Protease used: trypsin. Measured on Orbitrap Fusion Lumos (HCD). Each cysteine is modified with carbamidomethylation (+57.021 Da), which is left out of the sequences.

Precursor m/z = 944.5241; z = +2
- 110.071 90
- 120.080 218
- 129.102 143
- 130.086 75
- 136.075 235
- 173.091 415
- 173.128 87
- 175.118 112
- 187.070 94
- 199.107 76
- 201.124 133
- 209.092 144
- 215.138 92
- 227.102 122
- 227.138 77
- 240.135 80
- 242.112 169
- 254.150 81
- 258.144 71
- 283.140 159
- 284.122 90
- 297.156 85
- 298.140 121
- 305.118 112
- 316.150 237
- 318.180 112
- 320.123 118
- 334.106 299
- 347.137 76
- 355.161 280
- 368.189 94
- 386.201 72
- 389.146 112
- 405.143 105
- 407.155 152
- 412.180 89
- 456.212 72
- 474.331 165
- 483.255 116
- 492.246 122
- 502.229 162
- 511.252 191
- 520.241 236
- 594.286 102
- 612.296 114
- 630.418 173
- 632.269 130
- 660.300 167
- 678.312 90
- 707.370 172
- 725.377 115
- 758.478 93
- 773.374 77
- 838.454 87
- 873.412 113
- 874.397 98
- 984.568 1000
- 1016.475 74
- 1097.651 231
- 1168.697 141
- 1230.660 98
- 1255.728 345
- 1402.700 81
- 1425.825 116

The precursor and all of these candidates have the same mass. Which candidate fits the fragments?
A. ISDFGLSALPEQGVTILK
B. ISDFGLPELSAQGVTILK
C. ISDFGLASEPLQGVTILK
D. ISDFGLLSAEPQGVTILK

Best fit: A
Matched b and y ions: 11 for A, 8 for B, 9 for C and 9 for D.

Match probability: 99%
Peak annotations:
y4	474.331
y6 +GV	630.418
y7 +Q	758.478
y9 +PE	984.568
y10 +L	1097.651
y11 +A	1168.697
y12 +S	1255.728
y14 +GL	1425.825
b2 +IS	201.124
b3 +D	316.150
b5 +FG	520.241
y1-H2O	129.102
y1-NH3	130.086
b3-H2O	298.140
b5-H2O	502.229
b8-H2O	773.374
a2	173.128
a5	492.246
internal-GLS-H2O	240.135
internal-GLS	258.144
internal-FGL	318.180
internal-DFG	320.123
internal-PEQ	355.161
internal-QGVT	386.201
internal-SDFG	407.155
internal-PEQG	412.180
internal-PEQGV	511.252
internal-PEQGVT	612.296
imm(F)	120.080